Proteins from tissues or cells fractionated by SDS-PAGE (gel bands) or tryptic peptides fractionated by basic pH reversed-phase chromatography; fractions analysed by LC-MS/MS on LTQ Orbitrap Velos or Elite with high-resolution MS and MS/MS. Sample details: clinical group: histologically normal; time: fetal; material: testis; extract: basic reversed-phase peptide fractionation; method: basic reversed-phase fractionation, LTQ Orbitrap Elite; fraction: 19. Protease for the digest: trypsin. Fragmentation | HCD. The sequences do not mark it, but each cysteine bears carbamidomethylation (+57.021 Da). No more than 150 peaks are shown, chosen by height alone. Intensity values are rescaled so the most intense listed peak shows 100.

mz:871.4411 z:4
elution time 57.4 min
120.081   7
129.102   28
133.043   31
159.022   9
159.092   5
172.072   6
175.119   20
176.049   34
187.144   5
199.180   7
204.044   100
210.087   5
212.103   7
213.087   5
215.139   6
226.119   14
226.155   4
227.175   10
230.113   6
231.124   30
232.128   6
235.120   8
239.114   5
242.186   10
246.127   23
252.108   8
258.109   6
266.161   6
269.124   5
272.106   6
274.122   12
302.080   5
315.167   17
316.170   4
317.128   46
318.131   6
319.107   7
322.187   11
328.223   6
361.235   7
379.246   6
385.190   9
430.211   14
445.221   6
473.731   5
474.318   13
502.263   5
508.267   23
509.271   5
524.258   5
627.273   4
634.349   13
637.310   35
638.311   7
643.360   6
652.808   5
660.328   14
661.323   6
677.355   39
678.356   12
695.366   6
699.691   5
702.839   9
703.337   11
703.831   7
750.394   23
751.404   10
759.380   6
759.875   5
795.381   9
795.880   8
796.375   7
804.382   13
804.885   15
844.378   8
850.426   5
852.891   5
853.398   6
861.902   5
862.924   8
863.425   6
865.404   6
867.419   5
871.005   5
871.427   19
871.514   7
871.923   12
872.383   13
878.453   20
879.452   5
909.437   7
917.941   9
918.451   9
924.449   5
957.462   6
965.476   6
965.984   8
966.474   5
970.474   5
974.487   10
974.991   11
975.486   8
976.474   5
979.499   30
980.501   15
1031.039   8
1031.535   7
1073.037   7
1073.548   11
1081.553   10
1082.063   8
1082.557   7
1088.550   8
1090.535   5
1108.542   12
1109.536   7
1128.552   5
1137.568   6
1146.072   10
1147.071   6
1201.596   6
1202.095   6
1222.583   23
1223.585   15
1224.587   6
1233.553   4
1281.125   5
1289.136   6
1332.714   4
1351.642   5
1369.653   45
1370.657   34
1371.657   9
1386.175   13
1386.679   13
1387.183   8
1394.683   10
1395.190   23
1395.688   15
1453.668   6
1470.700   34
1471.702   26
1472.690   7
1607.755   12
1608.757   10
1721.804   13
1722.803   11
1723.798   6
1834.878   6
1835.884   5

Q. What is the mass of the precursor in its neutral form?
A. 3481.735 Da; that is (m/z − 1.00728) times 4.

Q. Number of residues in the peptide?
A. 28 residues.

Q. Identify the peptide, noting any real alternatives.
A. [Carbamyl]-CIIKHPNGTQETILLNHTFNETQIEWFR
ID confidence: 99%

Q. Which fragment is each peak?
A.
* 120.08 = imm F
* 133.04 = imm C(cam)
* 159.09 = imm W
* 172.07 = internal NG
* 175.12 = y1
* 176.05 = a1
* 187.14 = internal TI-CO
* 199.18 = internal II-CO
* 204.04 = b1
* 212.10 = internal PN
* 215.14 = internal TI
* 227.18 = internal II
* 230.11 = internal TQ
* 235.12 = internal HP
* 239.11 = internal HT
* 242.19 = internal IK
* 252.11 = internal NH
* 258.11 = internal QE
* 266.16 = internal KH
* 269.12 = internal PNG
* 317.13 = b2
* 318.13 = b2 13C
* 322.19 = y2
* 328.22 = internal TIL
* 379.25 = internal IKH
* 430.21 = b3
* 445.22 = b7-NH3²⁺
* 473.73 = b8-NH3²⁺
* 508.27 = y3
* 509.27 = y3 13C
* 524.26 = b9-NH3²⁺
* 627.27 = internal PNGTQE
* 637.31 = y4
* 638.31 = y4 13C
* 652.81 = b11-NH3²⁺
* 661.32 = b11²⁺
* 677.36 = b5-H2O
* 678.36 = b5-H2O 13C
* 695.37 = b5
* 702.84 = b12-H2O²⁺
* 703.34 = b12-NH3²⁺
* 750.39 = y5
* 751.40 = y5 13C
* 759.38 = b13-H2O²⁺
* 759.88 = b13-H2O²⁺ 13C
* 795.38 = y12-H2O²⁺
* 795.88 = y12-H2O²⁺ 13C
* 796.38 = y12-H2O²⁺ 13C2
* 804.38 = y12²⁺
* 804.89 = y12²⁺ 13C
* 852.89 = y13-NH3²⁺
* 853.40 = y13-NH3²⁺ 13C
* 878.45 = y6
* 879.45 = y6 13C
* 909.44 = y14-NH3²⁺
* 917.94 = y14²⁺
* 918.45 = y14²⁺ 13C
* 965.48 = y15-H2O²⁺
* 965.98 = y15-H2O²⁺ 13C
* 974.49 = y15²⁺
* 974.99 = y15²⁺ 13C
* 975.49 = y15²⁺ 13C2
* 979.50 = y7
* 980.50 = y7 13C
* 1031.04 = y16²⁺
* 1031.54 = y16²⁺ 13C
* 1073.04 = y17-NH3²⁺
* 1073.55 = y17-NH3²⁺ 13C
* 1081.55 = y17²⁺
* 1082.06 = y17²⁺ 13C
* 1082.56 = y17²⁺ 13C2
* 1090.54 = y8-H2O
* 1108.54 = y8
* 1109.54 = y8 13C
* 1137.57 = y18-NH3²⁺
* 1146.07 = y18²⁺
* 1201.60 = y19-NH3²⁺
* 1202.10 = y19-NH3²⁺ 13C
* 1222.58 = y9
* 1223.59 = y9 13C
* 1224.59 = y9 13C2
* 1289.14 = y21²⁺
* 1351.64 = y10-H2O
* 1369.65 = y10
* 1370.66 = y10 13C
* 1371.66 = y10 13C2
* 1386.18 = y23-NH3²⁺
* 1386.68 = y23-NH3²⁺ 13C
* 1387.18 = y23-NH3²⁺ 13C2
* 1394.68 = y23²⁺
* 1395.19 = y23²⁺ 13C
* 1395.69 = y23²⁺ 13C2
* 1453.67 = y11-NH3
* 1470.70 = y11
* 1471.70 = y11 13C
* 1607.76 = y12
* 1608.76 = y12 13C
* 1721.80 = y13
* 1722.80 = y13 13C
* 1723.80 = y13 13C2
* 1834.88 = y14
* 1835.88 = y14 13C